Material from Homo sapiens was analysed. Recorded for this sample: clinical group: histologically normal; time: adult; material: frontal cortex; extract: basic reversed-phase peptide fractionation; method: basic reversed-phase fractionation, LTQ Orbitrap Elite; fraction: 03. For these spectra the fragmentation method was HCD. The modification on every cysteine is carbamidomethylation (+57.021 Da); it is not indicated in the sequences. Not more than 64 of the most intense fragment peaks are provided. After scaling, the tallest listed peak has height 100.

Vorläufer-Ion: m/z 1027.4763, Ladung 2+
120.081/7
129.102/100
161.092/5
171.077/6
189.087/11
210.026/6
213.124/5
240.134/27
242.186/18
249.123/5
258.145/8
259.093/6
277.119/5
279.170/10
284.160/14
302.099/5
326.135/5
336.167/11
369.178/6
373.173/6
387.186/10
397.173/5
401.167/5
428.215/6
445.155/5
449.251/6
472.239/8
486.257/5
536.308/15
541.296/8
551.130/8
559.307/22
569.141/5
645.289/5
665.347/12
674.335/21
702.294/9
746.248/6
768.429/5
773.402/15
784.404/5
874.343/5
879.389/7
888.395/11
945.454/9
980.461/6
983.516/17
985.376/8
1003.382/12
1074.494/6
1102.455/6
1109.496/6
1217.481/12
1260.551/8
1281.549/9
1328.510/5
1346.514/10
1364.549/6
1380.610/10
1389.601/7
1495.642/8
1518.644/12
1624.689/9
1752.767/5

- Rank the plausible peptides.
  STLKEDVGDEGEEEKEFI (0.99)

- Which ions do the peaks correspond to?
  imm F = 120.081 | a_2 = 161.092 | b_2-H2O = 171.077 | b_2 = 189.087 | int. KE-H2O = 240.134 | int. LK = 242.186 | int. EF-CO = 249.123 | int. KE = 258.145 | int. EE = 259.093 | int. EF = 277.119 | y_2 = 279.170 | b_3-H2O = 284.160 | int. GDE = 302.099 | int. EEK-H2O = 369.178 | int. KED = 373.173 | int. EEK = 387.186 | int. EDVG = 401.167 | int. EGEE = 445.155 | int. KEDV = 472.239 | int. LKED = 486.257 | y_4 = 536.308 | b_5-H2O = 541.296 | b_5 = 559.307 | y_5 = 665.347 | b_6 = 674.335 | b_7 = 773.402 | b_16-H2O²⁺ = 879.389 | b_16²⁺ = 888.395 | b_9 = 945.454 | y_8 = 980.461 | b_10 = 1074.494 | y_9 = 1109.496 | b_12 = 1260.551 | y_11 = 1281.549 | y_12 = 1380.610 | b_13 = 1389.601 | y_13 = 1495.642 | b_14 = 1518.644 | y_14 = 1624.689 | y_15 = 1752.767

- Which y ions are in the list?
  y2, y4, y5, y8, y9, y11, y12, y13, y14 and y15.

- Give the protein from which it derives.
  Cytoplasmic dynein 1 heavy chain 1 (DYNC1H1, Q14204), residues 82 to 99.

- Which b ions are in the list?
  b2, b5, b6, b7, b9, b10, b12, b13, b14 and b16.